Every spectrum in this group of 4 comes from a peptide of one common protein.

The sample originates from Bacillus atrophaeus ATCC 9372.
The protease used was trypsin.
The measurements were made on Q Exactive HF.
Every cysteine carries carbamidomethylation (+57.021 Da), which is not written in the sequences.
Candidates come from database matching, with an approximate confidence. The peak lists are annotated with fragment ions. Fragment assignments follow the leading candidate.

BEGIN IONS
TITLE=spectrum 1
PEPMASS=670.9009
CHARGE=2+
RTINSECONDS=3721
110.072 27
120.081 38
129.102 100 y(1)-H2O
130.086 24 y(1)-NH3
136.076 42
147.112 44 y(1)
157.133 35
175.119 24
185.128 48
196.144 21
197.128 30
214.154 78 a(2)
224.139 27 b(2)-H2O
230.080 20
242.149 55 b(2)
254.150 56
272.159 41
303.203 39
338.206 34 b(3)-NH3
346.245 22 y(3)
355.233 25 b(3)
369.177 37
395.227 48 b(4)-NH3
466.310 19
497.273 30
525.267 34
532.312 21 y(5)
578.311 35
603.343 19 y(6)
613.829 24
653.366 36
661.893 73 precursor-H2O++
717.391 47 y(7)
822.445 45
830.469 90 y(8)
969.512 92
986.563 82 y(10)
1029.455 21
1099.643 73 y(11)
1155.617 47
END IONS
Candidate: QLLGVINAADAKK
ID confidence: very high, 99%

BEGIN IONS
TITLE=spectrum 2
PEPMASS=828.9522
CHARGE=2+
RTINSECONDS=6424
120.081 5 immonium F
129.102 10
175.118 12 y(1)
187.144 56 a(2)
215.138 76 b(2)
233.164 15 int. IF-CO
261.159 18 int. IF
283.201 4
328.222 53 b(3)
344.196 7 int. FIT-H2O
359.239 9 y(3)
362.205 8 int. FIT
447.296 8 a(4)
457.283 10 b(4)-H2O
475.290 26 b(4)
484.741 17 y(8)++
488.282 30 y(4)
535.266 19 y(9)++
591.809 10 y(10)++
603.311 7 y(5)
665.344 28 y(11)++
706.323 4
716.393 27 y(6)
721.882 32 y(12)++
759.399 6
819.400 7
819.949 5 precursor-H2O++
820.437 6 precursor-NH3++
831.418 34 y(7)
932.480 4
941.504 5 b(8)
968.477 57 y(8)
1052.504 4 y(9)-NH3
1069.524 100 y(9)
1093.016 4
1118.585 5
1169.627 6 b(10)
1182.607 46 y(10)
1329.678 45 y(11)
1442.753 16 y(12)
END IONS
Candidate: TIIFITHDLDEALR
ID confidence: very high, 99%

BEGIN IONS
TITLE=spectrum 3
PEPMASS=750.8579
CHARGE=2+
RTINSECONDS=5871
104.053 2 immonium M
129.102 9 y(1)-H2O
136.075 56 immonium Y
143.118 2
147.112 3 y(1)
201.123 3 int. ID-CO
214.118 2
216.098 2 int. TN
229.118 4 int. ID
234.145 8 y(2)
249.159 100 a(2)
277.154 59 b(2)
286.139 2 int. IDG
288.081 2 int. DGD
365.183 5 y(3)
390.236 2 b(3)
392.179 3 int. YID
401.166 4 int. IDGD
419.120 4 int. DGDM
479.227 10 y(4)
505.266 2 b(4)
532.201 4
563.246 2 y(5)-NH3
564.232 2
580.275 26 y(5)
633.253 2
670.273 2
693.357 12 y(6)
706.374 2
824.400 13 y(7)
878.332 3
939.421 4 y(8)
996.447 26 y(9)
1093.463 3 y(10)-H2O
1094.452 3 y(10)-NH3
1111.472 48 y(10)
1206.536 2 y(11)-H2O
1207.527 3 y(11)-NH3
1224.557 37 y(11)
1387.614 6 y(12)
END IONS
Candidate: IYIDGDMITNMSK
ID confidence: very high, 99%

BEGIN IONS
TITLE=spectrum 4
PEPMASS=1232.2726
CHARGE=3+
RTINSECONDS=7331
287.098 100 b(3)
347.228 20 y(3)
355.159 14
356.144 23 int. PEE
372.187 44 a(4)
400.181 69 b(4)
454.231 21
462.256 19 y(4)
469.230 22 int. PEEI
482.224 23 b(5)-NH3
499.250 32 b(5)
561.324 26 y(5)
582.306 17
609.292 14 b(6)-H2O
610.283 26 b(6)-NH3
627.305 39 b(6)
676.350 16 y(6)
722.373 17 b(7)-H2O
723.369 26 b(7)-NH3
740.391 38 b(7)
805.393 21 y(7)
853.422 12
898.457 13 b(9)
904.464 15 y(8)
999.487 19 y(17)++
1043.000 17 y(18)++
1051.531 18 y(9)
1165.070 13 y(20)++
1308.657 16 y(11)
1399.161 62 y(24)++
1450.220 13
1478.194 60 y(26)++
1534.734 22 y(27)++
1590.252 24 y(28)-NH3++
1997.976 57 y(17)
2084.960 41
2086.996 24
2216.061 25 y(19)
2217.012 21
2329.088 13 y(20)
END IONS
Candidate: DGNIVQIGTPEEILMSPSNEYVEKFVEDVDLSK
ID confidence: very high, 99%

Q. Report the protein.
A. Quaternary amine transport ATP-binding protein (BATR1942_20135, A0ABM5M468).

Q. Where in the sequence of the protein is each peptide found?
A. IYIDGDMITNMSK (90-102), TIIFITHDLDEALR (222-235), DGNIVQIGTPEEILMSPSNEYVEKFVEDVDLSK (245-277), QLLGVINAADAKK (320-332).

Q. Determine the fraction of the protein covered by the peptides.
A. 73 of 418 residues covered (17%).